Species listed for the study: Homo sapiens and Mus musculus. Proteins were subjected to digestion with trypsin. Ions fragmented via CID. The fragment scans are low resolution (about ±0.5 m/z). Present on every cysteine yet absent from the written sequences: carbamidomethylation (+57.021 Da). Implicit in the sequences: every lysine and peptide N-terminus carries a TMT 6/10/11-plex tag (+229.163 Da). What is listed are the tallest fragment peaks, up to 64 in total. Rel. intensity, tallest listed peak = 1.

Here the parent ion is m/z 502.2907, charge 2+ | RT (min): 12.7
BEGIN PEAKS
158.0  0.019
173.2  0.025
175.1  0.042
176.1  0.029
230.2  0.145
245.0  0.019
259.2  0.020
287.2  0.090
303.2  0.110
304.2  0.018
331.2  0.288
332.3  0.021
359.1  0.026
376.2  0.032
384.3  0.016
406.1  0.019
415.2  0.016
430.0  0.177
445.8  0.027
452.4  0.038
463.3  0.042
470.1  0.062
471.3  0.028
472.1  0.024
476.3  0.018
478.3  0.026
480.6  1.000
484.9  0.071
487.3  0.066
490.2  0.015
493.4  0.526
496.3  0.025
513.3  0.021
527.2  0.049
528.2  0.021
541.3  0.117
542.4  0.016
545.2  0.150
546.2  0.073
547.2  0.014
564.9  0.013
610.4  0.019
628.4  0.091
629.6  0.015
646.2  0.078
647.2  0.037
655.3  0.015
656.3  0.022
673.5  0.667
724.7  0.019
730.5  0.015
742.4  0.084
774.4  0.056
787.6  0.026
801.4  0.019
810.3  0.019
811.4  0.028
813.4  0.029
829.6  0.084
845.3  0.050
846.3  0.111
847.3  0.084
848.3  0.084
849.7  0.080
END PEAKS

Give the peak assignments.
| m/z | ion |
|---|---|
| 175.1 | y1 +R |
| 376.2 | y3 +NS |
| 463.3 | y4 +S |
| 673.5 | y6 +PL |
| 331.2 | b1 +T |
| 541.3 | b3 +PL |
| 628.4 | b4 +S |
| 742.4 | b5 +N |
| 829.6 | b6 +S |
| 359.1 | y3-17 |
| 656.3 | y6-17 |
| 303.2 | a1 |
| 513.3 | a3 |
| 493.4 | prec-18^2+ |
| 542.4 | b3 iso1 |
| 629.6 | b4 iso1 |

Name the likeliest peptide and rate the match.
TPLSNSR
Probability correct: 98%

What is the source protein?
A-type voltage-gated potassium channel KCND2 (KCND2, Q9NZV8, Homo sapiens), residues 567 to 573; number of other genes with the same peptide: 2.

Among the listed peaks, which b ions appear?
b1, b3, b4, b5 and b6.